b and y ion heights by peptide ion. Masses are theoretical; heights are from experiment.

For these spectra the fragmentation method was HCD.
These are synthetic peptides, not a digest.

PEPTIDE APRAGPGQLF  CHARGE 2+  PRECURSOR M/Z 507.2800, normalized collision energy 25
(166.086, 28) y1, (169.097, 1) b2, (279.170, 41) y2, (304.169, 1) b7²⁺, (325.198, 3) b3, (368.198, 42) b8²⁺, (396.235, 2) b4, (407.229, 1) y3, (424.741, 43) b9²⁺, (453.257, 5) b5
(471.761, 4) y9²⁺, (561.303, 3) y5, (607.331, 6) b7, (618.325, 1) y6, (689.362, 1) y7, (735.390, 100) b8, (845.463, 2) y8, (848.474, 18) b9

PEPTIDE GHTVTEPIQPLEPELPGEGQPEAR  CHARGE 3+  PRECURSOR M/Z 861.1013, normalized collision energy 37
(175.119, 8) y1, (195.088, 12) b2, (246.156, 18) y2, (296.135, 15) b3, (313.151, 1) b6²⁺, (361.677, 7) b7²⁺, (375.199, 1) y3, (395.204, 9) b4, (418.219, 2) b8²⁺, (470.728, 20) y9²⁺
(472.251, 22) y4, (482.248, 2) b9²⁺, (496.251, 7) b5, (527.270, 3) y10²⁺, (530.775, 2) b10²⁺, (587.317, 1) b11²⁺, (600.310, 2) y5, (625.294, 38) b6, (640.318, 2) y12²⁺, (657.331, 24) y6
(722.347, 5) b7, (786.374, 6) y7, (835.431, 11) b8, (843.396, 17) y8, (930.479, 1) y17²⁺, (940.448, 100) y9, (963.489, 19) b9, (1053.532, 12) y10, (1173.626, 2) b11, (1182.575, 3) y11
(1279.628, 48) y12, (1302.669, 4) b12, (1408.670, 5) y13, (1521.754, 1) y14, (1528.764, 1) b14, (1618.807, 6) y15

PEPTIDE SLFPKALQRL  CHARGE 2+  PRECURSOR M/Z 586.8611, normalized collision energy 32
(132.102, 1) y1, (201.123, 32) b2, (288.203, 1) y2, (348.192, 5) b3, (364.742, 10) y6²⁺, (413.269, 69) y7²⁺, (416.262, 4) y3, (445.245, 1) b4, (486.803, 36) y8²⁺, (521.314, 2) b9²⁺
(529.346, 9) y4, (543.345, 2) y9²⁺, (600.383, 35) y5, (644.377, 1) b6, (728.478, 18) y6, (757.461, 1) b7, (825.531, 100) y7, (972.599, 15) y8

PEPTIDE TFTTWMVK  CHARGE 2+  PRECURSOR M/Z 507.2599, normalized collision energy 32
(147.113, 23) y1, (246.181, 16) y2, (249.123, 31) b2, (350.171, 3) b3, (377.222, 19) y3, (456.736, 1) y7²⁺, (563.301, 19) y4, (664.349, 22) y5, (765.396, 100) y6, (912.465, 9) y7

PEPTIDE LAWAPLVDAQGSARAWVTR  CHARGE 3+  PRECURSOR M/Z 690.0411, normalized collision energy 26
(175.119, 1) y1, (185.128, 4) b2, (371.208, 10) b3, (442.245, 10) b4, (601.823, 4) y11²⁺, (659.337, 3) y12²⁺, (708.871, 7) y13²⁺, (765.413, 5) y14²⁺, (813.939, 100) y15²⁺, (847.444, 4) b16²⁺
(849.458, 24) y16²⁺, (866.477, 3) b8, (942.497, 17) y17²⁺, (978.016, 5) y18²⁺

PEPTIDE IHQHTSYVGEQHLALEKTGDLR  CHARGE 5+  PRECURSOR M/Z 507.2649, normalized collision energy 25
(175.119, 6) y1, (251.150, 35) b2, (258.638, 12) b4²⁺, (281.153, 26) y5²⁺, (288.203, 100) y2, (309.161, 27) b5²⁺, (345.201, 7) y6²⁺, (352.677, 22) b6²⁺, (379.209, 9) b3, (403.230, 7) y3
(409.722, 3) y7²⁺, (418.238, 17) y11³⁺, (434.209, 11) b7²⁺, (460.251, 37) y4, (460.925, 8) y12³⁺, (466.264, 9) y8²⁺, (473.225, 33) b12³⁺, (483.743, 9) b8²⁺, (501.783, 47) y9²⁺, (510.920, 17) b13³⁺
(512.254, 10) b9²⁺, (516.268, 23) b4, (522.946, 43) y14³⁺, (534.599, 13) b14³⁺, (555.969, 42) y15³⁺, (558.325, 39) y10²⁺, (561.299, 45) y5, (572.294, 13) b15³⁺, (576.775, 17) b10²⁺, (610.323, 34) y16³⁺
(615.308, 6) b16³⁺, (626.854, 16) y11²⁺, (639.334, 29) y17³⁺, (640.805, 16) b11²⁺, (704.347, 8) b6, (709.334, 8) b12²⁺, (718.703, 5) y19³⁺, (755.405, 4) y13²⁺, (765.876, 5) b13²⁺, (783.915, 30) y14²⁺
(801.395, 9) b14²⁺, (818.437, 5) y7, (833.450, 8) y15²⁺, (857.937, 7) b15²⁺, (867.411, 4) b7, (922.458, 6) b16²⁺

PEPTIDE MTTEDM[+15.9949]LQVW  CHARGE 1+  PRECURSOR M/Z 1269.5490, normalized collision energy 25
(304.166, 2) y2, (463.186, 2) b4, (545.308, 2) y4, (578.213, 7) b5, (692.344, 3) y5, (725.248, 24) b6, (838.332, 38) b7, (936.413, 3) y7, (966.391, 79) b8, (1037.461, 12) y8
(1065.459, 100) b9

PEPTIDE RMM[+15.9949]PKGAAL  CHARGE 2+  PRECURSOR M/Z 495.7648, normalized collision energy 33
(132.102, 24) y1, (203.139, 45) y2, (274.176, 3) y3, (288.149, 11) b2, (330.670, 6) b5²⁺, (331.198, 2) y4, (352.194, 7) y7²⁺, (359.180, 16) b6²⁺, (394.699, 39) b7²⁺, (430.217, 22) b8²⁺
(435.184, 100) b3, (459.293, 4) y5, (532.237, 6) b4, (556.345, 12) y6, (660.332, 36) b5, (703.381, 4) y7, (717.353, 13) b6, (788.391, 20) b7, (834.421, 1) y8, (859.428, 9) b8

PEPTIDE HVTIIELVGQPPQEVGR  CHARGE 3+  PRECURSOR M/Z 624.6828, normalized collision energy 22
(175.119, 2) y1, (232.140, 7) y2, (237.135, 1) b2, (282.679, 1) b5²⁺, (331.209, 2) y3, (338.182, 1) b3, (343.185, 2) y6²⁺, (347.200, 7) b6²⁺, (391.711, 100) y7²⁺, (403.742, 42) b7²⁺
(451.266, 2) b4, (453.276, 49) b8²⁺, (455.741, 3) y8²⁺, (460.251, 1) y4, (481.787, 15) b9²⁺, (484.251, 4) y9²⁺, (533.786, 3) y10²⁺, (545.816, 1) b10²⁺, (564.350, 4) b5, (590.328, 1) y11²⁺
(594.343, 3) b11²⁺, (685.363, 13) y6, (693.393, 28) b6, (771.420, 1) b14²⁺, (782.416, 100) y7, (806.477, 50) b7, (905.545, 16) b8, (910.474, 5) y8, (962.567, 7) b9, (967.496, 20) y9
(1066.564, 1) y10, (1090.625, 19) b10

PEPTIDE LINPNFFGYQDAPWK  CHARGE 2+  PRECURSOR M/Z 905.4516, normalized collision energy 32
(147.113, 29) y1, (227.175, 61) b2, (430.245, 97) y3, (501.282, 55) y4, (699.382, 31) b6, (735.346, 39) y12²⁺, (964.452, 100) y8, (1111.521, 72) y9, (1258.589, 54) y10, (1469.685, 77) y12